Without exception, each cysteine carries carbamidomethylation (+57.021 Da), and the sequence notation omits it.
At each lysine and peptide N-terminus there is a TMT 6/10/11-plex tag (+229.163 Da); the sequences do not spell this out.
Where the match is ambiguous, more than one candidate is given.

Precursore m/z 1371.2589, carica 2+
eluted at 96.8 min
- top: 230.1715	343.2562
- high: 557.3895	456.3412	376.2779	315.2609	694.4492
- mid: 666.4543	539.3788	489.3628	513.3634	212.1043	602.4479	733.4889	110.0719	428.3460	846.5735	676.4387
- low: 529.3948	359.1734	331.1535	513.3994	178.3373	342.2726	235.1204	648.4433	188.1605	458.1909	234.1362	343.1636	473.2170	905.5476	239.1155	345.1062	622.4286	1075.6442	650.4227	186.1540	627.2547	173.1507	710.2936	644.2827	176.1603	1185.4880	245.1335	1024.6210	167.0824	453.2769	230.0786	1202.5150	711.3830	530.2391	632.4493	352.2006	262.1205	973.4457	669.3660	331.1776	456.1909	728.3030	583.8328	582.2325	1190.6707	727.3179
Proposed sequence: IITHPNFNGNTLDNDIMLIK (0.99)
Modifications: only the fixed ones
Formula: C117[13C]8H203N29[15N]2O35S
Mass error: +1.6 ppm
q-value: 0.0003
Protein: Trypsin (P00761)
Position in protein: 78-97
Neutral mass: 2740.503 Da
Fragment annotation: Imm-H at 110.0719, internal PN at 212.1043, internal DN at 230.0786, intact tag at 230.1715, internal HP at 235.1204, internal TH at 239.1155, internal IM at 245.1335, internal NF at 262.1205, a1 at 315.2609, internal LDN at 343.1636, b1 at 343.2562, internal DND at 345.1062, internal ITH at 352.2006, internal PNF at 359.1734, y1 at 376.2779, a2 at 428.3460, b2 at 456.3412, internal LDND at 458.1909, internal PNFN at 473.2170, y2 at 489.3628, a3 at 529.3948, internal PNFNG at 530.2391, b3-H2O at 539.3788, b3 at 557.3895, y3 at 602.4479, internal PNFNGN at 644.2827, a4 at 666.4543, b10++ at 669.3660, b4-H2O at 676.4387, b4 at 694.4492, b11-NH3++ at 711.3830, y4 at 733.4889, y5 at 846.5735, b6 at 905.5476, y7 at 1075.6442, y8 at 1190.6707

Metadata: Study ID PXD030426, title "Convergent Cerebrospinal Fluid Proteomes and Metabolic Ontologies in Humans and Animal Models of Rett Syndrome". The study covers Homo sapiens and Rattus norvegicus. Protease: trypsin. How were the spectra acquired? On Orbitrap Fusion Lumos, using HCD.